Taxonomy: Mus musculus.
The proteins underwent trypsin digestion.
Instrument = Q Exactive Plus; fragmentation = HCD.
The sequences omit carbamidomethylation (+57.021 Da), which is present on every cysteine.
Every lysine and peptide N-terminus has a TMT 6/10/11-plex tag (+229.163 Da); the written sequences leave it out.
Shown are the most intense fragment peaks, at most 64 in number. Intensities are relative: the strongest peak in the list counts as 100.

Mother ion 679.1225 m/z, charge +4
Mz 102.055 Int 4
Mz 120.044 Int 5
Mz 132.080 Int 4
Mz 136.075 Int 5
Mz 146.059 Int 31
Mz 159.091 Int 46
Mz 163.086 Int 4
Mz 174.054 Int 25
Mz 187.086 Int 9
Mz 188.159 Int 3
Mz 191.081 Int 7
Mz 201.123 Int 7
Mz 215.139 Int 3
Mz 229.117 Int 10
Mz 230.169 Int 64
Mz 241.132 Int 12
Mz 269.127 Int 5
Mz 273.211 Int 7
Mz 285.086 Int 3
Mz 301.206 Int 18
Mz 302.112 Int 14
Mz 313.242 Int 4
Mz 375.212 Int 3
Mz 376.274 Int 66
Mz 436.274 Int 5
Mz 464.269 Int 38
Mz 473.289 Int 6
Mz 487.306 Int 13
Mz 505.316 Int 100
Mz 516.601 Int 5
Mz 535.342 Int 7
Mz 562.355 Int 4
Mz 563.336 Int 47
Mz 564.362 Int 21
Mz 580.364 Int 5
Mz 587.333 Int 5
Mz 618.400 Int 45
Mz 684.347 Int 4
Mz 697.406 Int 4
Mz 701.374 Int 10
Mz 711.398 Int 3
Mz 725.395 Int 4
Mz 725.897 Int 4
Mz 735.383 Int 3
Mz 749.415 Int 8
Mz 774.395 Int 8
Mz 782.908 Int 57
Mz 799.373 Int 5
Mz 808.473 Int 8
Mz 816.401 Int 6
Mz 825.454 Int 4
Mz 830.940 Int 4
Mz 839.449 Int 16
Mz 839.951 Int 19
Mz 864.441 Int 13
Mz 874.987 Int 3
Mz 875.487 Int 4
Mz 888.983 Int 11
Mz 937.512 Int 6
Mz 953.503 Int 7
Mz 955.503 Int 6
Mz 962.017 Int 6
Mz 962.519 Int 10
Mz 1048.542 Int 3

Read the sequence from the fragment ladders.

The neutral mass of the precursor (m/z 679.1225, 4+) is 2712.461 Da.

y series | from C-terminus | start H2O + H+ (19.018):
y1 376.274: +357.256 = K(+229.16)
y2 505.316: +129.042 = E
y3 618.400: +113.084 = L/I
y4 808.473: +190.073 = W(+3.99)
y5 937.512: +129.039 = E
From the end of the y ladder to the whole peptide (MH+): 1775.96 = an unresolved gap

From the N-terminus, the b series, with one proton (1.007) as its origin:
b1 301.206: +300.199 = A with the terminal +229.16
b2 464.269: +163.063 = Y
b3 563.336: +99.067 = V
b4 749.415: +186.079 = W
b5 864.441: +115.026 = D

Joining the ladders at b 864.441 and y 937.512: 912.52 = an unresolved gap

Combined: AYVWD(912.52 Da)EW(+3.99)LEK. These steps give only the mass of each gap. Any L could be I.

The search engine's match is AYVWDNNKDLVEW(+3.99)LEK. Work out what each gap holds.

Gap 912.52 -> NNK(+229.16)DLV (912.523)
The whole peptide comes to 2712.473 Da, against 2712.461 measured.

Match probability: 90%
Fragment assignments: 102.055 -> E immonium, 136.075 -> Y immonium, 159.091 -> W immonium, 201.123 -> int DL-CO, 229.117 -> int DL, 230.169 -> whole tag, 273.211 -> a1, 301.206 -> b1, 302.112 -> int WD, 376.274 -> y1, 436.274 -> a2, 464.269 -> b2, 473.289 -> int KD, 487.306 -> y2-H2O, 505.316 -> y2, 535.342 -> a3, 563.336 -> b3, 587.333 -> int NKD, 618.400 -> y3, 701.374 -> int DNNK, 725.395 -> b8(2+), 725.897 -> b8(2+)+i, 749.415 -> b4, 774.395 -> b9-NH3(2+), 782.908 -> b9(2+), 808.473 -> y4, 830.940 -> b10-NH3(2+), 839.449 -> b10(2+), 839.951 -> b10(2+)+i, 864.441 -> b5, 888.983 -> b11(2+), 937.512 -> y5, 953.503 -> b12(2+), 1048.542 -> b13(2+)